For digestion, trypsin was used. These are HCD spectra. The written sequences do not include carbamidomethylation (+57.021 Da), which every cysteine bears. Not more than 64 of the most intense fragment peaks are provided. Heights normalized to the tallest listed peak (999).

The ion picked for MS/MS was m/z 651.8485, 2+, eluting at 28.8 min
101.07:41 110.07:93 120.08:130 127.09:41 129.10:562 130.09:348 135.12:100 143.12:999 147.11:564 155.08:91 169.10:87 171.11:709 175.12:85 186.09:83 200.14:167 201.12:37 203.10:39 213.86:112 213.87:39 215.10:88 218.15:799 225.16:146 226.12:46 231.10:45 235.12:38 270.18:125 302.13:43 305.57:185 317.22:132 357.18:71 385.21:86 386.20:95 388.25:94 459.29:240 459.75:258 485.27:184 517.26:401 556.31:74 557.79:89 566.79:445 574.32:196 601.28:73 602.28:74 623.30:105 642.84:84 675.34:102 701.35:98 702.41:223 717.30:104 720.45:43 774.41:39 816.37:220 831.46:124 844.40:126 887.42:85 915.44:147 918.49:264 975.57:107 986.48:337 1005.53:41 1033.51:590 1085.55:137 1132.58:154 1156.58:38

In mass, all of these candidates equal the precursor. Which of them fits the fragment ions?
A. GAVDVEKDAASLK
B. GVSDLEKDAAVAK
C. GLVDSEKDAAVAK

Answer: C (GLVDSEKDAAVAK). Tally of matched b and y ions: 2 for A, 14 for B and 23 for C.

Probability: 99%
Peak labels: 129.10 [y_1-H2O]; 130.09 [y_1-NH3]; 143.12 [a_2]; 147.11 [y_1]; 171.11 [b_2]; 200.14 [y_2-H2O]; 201.12 [y_2-NH3]; 215.10 [int. VD]; 218.15 [y_2]; 270.18 [b_3]; 302.13 [int. VDS]; 317.22 [y_3]; 357.18 [int. DAAV]; 385.21 [b_4]; 386.20 [int. KDAA]; 388.25 [y_4]; 459.29 [y_5]; 459.75 [y_9^2]; 517.26 [y_10^2]; 556.31 [y_6-H2O]; 557.79 [y_11-H2O^2]; 566.79 [y_11^2]; 574.32 [y_6]; 601.28 [b_6]; 642.84 [precursor-H2O^2]; 702.41 [y_7]; 831.46 [y_8]; 844.40 [b_8]; 915.44 [b_9]; 918.49 [y_9]; 986.48 [b_10]; 1033.51 [y_10]; 1085.55 [b_11]; 1132.58 [y_11]; 1156.58 [b_12]